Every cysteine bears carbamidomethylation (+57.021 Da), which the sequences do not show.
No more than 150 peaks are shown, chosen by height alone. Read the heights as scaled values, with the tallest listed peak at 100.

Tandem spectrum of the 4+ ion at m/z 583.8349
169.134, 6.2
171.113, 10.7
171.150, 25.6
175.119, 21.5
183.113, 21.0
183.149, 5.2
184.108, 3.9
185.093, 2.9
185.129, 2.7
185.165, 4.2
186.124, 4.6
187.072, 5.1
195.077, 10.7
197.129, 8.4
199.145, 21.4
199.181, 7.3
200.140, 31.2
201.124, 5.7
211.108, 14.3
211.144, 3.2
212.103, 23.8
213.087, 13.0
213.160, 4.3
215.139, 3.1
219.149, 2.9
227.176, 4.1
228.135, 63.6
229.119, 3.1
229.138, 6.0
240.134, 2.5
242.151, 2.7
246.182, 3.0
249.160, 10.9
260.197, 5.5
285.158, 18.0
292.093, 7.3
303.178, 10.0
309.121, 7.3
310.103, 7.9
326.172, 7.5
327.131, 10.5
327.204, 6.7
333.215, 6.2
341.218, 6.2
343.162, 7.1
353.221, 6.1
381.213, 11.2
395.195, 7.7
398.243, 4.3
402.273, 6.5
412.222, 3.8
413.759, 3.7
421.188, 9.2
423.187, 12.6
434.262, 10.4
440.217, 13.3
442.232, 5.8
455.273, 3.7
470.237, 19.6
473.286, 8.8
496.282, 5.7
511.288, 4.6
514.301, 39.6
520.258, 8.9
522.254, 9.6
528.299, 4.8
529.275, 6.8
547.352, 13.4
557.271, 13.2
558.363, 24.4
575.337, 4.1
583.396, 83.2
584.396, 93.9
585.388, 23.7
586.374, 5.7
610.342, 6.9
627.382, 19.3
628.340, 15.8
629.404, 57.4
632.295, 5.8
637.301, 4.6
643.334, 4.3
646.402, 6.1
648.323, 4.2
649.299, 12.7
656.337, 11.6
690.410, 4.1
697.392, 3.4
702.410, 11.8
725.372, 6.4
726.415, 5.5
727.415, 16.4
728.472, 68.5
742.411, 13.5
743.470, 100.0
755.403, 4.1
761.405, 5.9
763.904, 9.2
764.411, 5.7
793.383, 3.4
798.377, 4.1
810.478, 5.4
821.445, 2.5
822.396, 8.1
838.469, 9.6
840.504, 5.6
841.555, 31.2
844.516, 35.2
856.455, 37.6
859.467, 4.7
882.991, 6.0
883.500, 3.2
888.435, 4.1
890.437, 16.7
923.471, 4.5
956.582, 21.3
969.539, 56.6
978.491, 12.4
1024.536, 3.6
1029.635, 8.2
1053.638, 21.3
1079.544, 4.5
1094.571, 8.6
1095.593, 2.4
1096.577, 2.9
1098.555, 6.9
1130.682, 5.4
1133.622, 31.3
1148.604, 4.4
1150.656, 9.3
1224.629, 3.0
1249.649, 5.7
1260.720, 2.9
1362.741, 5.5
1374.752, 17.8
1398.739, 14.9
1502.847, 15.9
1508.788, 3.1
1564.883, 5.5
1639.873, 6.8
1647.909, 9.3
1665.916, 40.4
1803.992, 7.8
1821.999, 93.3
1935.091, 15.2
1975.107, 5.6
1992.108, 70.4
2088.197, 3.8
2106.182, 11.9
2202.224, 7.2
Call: INLGIGVYKDETGKTPVLTSVK
Certainty: confident, 99%
Also possible: -
Elemental formula: C105H178N26O33
Backbone bonds with an ion: 16 of 21
Neutral mass: 2331.310 Da
Assignments:
- a2, 200.140
- b2-17, 211.108
- b2, 228.135
- b2 13C, 229.138
- y2, 246.182
- int NLG, 285.158
- int KTP, 327.204
- y3, 333.215
- b3, 341.218
- b4-17, 381.213
- b4, 398.243
- y8-18(2+), 413.759
- y4, 434.262
- b10-18(2+), 528.299
- y5, 547.352
- y7, 743.470
- y8, 844.516
- y16(2+), 882.991
- y16(2+) 13C, 883.500
- y10, 1029.635
- y11, 1130.682
- y13, 1374.752
- y14, 1502.847
- y15-18, 1647.909
- y15, 1665.916
- y17-18, 1803.992
- y17, 1821.999
- y18, 1935.091
- y19, 1992.108
- y21-17, 2202.224

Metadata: Source organism: Enterobacter cloacae. Sample conditions: strain: ATCC 23355; material: cell lysate; extract: streptavidin enrichment of click-labelled proteins. For digestion, trypsin was used. Spectra from Q Exactive Plus. Peaks come from MaxQuant's processed lists, in which most multiply charged fragments are given as 1+.